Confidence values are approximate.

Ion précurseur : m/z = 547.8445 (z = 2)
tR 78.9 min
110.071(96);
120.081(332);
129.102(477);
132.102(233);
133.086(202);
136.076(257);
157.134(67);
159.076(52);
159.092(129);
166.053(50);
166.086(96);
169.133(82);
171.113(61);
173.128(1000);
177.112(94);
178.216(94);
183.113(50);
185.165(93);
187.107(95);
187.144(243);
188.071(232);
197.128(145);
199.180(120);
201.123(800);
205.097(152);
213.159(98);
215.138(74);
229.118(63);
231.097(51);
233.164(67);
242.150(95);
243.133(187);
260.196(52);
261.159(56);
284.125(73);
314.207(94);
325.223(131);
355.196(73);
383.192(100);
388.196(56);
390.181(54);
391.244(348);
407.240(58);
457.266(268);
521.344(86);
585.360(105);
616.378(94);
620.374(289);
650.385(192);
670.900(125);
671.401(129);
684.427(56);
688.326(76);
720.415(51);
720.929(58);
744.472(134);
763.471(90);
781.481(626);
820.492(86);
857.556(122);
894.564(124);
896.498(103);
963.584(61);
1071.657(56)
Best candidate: SLLPVKPVEI
Conf.: 99%
Mods: none | Monoisotopic mass: 1093.6747 Da | Explained intensity: 48% | Bonds covered: 6 of 9 | Protein match: DNA repair protein complementing XP-C cells (XPC, Q01831) | Protein positions: 156-165 | Order not fixed by the main ion series: S1-L2, P7-E9
Ion assignments: {"y1+": 132.102, "int(PV-CO)": 169.133, "a2+": 173.128, "b2-H2O+": 183.113, "int(PV)": 197.128, "b2+": 201.123, "int(VE)": 229.118, "y2-H2O+": 243.133, "b3+": 314.207, "int(PVK)": 325.223, "y7++": 391.244, "y4+": 457.266, "int(PVKPV)": 521.344, "y5+": 585.360, "int(PVKPVE)": 650.385, "y6+": 684.427, "y7-H2O+": 763.471, "y7+": 781.481, "y8+": 894.564, "b9+": 963.584}

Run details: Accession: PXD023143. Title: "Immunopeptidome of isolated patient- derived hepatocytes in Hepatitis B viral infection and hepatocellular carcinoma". The sample material stems from Homo sapiens. The sample: extract: HLA-I bound peptides (immunoprecipitation). Enzyme field: none; sample not digested. Instrument: Orbitrap Fusion Lumos (fragmentation by HCD).